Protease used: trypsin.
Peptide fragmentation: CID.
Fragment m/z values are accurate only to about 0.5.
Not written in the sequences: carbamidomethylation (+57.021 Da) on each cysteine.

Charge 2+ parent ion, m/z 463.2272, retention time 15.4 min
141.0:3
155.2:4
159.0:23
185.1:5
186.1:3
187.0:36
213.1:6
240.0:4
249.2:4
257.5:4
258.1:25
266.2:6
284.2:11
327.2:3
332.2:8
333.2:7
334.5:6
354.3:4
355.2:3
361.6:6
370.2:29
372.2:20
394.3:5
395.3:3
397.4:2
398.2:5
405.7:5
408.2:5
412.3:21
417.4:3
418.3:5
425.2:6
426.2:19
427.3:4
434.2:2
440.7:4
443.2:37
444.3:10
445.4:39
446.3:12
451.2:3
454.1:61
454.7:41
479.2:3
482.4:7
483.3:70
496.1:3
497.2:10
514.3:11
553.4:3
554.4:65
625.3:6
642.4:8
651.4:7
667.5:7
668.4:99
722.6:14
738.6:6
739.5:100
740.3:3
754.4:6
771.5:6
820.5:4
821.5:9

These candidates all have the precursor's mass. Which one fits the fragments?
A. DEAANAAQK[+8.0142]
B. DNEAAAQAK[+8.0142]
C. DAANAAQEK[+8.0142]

Selected: C, DAANAAQEK[+8.0142].

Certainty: 0.99
Ion assignments: 155.2 (y1) | 159.0 (a2) | 187.0 (b2) | 240.0 (b3-H2O) | 258.1 (b3) | 266.2 (y2-H2O) | 284.2 (y2) | 370.2 (y7(2+)) | 372.2 (b4) | 394.3 (y3-H2O) | 405.7 (y8(2+)) | 412.3 (y3) | 425.2 (b5-H2O) | 426.2 (b5-NH3) | 427.3 (b5-NH3 isotope) | 443.2 (b5) | 444.3 (b5 isotope) | 454.1 (parent-H2O(2+)) | 483.3 (y4) | 497.2 (b6-NH3) | 514.3 (b6) | 554.4 (y5) | 625.3 (b7-NH3) | 642.4 (b7) | 651.4 (y6-NH3) | 668.4 (y6) | 739.5 (y7) | 740.3 (y7 isotope) | 754.4 (b8-NH3)